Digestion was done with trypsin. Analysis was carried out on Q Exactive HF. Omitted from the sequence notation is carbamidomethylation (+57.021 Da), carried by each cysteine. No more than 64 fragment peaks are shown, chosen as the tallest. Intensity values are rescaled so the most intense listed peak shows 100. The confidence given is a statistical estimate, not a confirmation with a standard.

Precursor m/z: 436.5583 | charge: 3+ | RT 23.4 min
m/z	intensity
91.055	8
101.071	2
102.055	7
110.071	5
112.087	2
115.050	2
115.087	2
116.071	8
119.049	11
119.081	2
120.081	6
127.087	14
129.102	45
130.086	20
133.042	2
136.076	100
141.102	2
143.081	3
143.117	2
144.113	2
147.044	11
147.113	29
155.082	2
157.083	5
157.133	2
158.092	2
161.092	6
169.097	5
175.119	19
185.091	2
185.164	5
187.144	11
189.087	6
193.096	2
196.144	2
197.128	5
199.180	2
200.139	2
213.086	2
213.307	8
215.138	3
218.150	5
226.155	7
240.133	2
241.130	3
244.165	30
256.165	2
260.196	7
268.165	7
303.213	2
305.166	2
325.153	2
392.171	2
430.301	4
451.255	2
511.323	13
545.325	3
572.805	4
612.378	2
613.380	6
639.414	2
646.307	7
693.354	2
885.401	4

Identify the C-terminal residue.
Lysine, K.

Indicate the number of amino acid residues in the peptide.
Peptide length = 12 residues.

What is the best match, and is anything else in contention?
YGGENNKDGLIK, near certain, 99%

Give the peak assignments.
{"102.055": "imm E", "129.102": "y1-H2O+", "130.086": "y1-NH3+", "136.076": "imm Y", "147.113": "y1+", "187.144": "y3++", "193.096": "a2+", "260.196": "y2+", "430.301": "y4+", "451.255": "y8++", "545.325": "y5+", "572.805": "y11++"}

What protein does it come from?
Thioredoxin domain-containing protein (DPMN_031692, A0A9D4M3L0), residues 235 to 246.

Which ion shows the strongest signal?
The peak at m/z 136.076 is the ion imm Y, which here means the immonium ion of tyrosine.

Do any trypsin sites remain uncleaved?
1, after K7.

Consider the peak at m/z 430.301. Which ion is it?
The signal at m/z 430.301 corresponds to y4+, namely the last 4 residues (GLIK), charge 1+.